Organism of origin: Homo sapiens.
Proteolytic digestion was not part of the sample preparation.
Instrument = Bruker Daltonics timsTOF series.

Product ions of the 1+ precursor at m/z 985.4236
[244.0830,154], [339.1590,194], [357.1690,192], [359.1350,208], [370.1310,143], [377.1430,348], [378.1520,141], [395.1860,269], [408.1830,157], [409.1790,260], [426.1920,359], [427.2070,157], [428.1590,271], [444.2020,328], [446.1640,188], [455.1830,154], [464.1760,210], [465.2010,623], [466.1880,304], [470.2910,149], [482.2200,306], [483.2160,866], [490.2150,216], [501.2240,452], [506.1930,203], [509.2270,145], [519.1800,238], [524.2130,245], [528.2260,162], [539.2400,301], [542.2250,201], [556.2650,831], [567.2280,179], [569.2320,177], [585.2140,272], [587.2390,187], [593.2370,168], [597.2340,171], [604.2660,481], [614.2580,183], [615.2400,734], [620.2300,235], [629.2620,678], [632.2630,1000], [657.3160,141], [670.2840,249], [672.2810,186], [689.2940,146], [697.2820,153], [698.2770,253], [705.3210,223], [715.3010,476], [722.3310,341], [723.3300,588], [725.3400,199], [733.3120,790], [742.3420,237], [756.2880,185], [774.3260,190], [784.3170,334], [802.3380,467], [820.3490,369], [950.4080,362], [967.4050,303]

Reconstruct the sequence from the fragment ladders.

The precursor m/z of 985.4236 at charge 1+ translates to a neutral mass of 984.416 Da.

Series: y; read from: C-terminus; start: water plus a proton (19.018):
y(n) 542.2250: +523.2072 = an unresolved gap
y(n) 629.2620: +87.0370 = S
y(n) 742.3420: +113.0800 = L/I
MH+ - last y ion: 243.08 = a gap consistent with D + Q, or E + N, or G + W

Start at 1.007 (a proton) and follow the b series from the N-terminus:
b2 244.0830: +243.0757 = a gap consistent with D + Q, or E + N
b3 357.1690: +113.0860 = L/I
b4 444.2020: +87.0330 = S
b5 501.2240: +57.0220 = G
b6 632.2630: +131.0390 = M
b7 733.3120: +101.0490 = T
b8 820.3490: +87.0370 = S
From: last b ion; to: whole peptide (MH+ - H2O); difference: 147.06 = F

The steps fix <243.0757>LSGMTSF, where a mass stands for residues that they leave open. Leu and Ile weigh the same, so both are written L.

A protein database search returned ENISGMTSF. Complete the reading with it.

243.0757 = EN (calculated 243.086)
Its calculated mass is 984.422 Da, and the precursor gives 984.416.

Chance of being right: 99%
Peak identities: {"b6": 632.26, "b5-H2O": 483.22, "b7": 733.31, "b6-NH3": 615.24, "y6": 629.26, "a6": 604.27, "b7-H2O": 715.30, "b8-H2O": 802.34, "b5": 501.22, "b8": 820.35, "b4-H2O": 426.19, "int. SGMT": 377.14, "b4": 444.20, "precursor-H2O": 967.41, "y5-H2O": 524.21, "y7": 742.34, "a7": 705.32, "y5": 542.23, "b3": 357.17, "b6-H2O": 614.26, "b2": 244.08, "int. SGMT M+1": 378.15}